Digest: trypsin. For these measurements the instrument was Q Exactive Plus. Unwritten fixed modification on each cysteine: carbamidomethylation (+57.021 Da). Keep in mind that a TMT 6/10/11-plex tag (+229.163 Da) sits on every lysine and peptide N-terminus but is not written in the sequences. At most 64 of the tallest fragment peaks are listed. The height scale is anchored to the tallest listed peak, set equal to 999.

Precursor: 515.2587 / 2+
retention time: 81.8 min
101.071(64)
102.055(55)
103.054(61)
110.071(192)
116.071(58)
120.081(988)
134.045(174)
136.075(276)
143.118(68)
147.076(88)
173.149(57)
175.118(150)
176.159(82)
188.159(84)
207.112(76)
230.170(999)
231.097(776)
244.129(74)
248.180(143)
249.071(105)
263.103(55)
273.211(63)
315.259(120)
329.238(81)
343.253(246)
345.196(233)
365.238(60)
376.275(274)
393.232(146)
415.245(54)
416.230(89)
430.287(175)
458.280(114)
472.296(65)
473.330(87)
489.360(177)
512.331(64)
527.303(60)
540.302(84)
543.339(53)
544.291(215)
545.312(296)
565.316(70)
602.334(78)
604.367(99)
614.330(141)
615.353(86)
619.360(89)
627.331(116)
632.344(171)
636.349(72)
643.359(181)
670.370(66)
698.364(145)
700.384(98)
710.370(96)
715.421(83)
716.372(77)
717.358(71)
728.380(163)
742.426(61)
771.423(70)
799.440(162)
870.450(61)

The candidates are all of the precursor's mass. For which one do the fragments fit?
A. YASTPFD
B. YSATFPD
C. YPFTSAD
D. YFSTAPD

Answer: D
Compare the matched b and y ions: 2 for A, 3 for B, 2 for C and 6 for D.

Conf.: 0.98
Peak annotations: 230.170 [whole tag], 120.081 [immonium F], 231.097 [y_2], 136.075 [immonium Y], 134.045 [y_1], 728.380 [b_4], 393.232 [b_1], 627.331 [b_3], 700.384 [a_4], 710.370 [b_4-H2O], 540.302 [b_2], 365.238 [a_1]